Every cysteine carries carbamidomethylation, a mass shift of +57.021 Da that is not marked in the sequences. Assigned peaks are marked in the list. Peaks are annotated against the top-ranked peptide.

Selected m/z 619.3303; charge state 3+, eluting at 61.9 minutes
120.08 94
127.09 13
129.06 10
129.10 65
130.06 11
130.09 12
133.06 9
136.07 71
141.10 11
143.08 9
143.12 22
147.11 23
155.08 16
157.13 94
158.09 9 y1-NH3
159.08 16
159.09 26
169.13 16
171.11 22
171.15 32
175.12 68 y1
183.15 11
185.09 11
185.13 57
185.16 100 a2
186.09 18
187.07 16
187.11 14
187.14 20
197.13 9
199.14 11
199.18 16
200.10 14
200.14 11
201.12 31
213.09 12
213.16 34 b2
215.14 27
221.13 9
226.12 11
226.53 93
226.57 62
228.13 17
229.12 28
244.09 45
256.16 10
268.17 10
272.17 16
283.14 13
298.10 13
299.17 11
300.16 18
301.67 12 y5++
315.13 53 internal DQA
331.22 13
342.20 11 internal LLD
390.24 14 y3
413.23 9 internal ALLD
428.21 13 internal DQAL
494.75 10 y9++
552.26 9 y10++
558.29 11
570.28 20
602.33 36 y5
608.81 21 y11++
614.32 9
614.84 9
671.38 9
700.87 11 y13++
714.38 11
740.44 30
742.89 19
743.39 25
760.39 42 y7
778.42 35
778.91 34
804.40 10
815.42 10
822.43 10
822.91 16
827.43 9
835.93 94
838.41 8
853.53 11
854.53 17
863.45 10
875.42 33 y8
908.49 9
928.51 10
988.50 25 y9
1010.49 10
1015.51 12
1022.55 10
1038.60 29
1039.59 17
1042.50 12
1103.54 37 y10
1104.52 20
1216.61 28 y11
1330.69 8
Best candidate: LVDQALLDLDGTPDKSR
Match confidence: 0.99
Lower-ranked matches: none found
Formula: C79H134N22O29
Calculated monoisotopic mass: 1854.9687 Da
Cleavages seen: 10 of 16
Measured neutral mass: 1854.969 Da

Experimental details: Proteins recovered from the wall material of a royal tomb were analysed by metaproteomics, without prior assumptions, to identify proteins and their taxonomic origins and so reconstruct the materials used in consecration rituals. One wall sample was prepared with short or long SDS-PAGE migration, with or without cysteine-modifying reagents. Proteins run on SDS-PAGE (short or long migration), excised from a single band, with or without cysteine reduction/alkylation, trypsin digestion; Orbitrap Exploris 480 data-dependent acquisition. Sample conditions: material: tomb wall material. Enzyme used for proteolysis: trypsin. Tandem mass spectra were obtained on Orbitrap Exploris 480.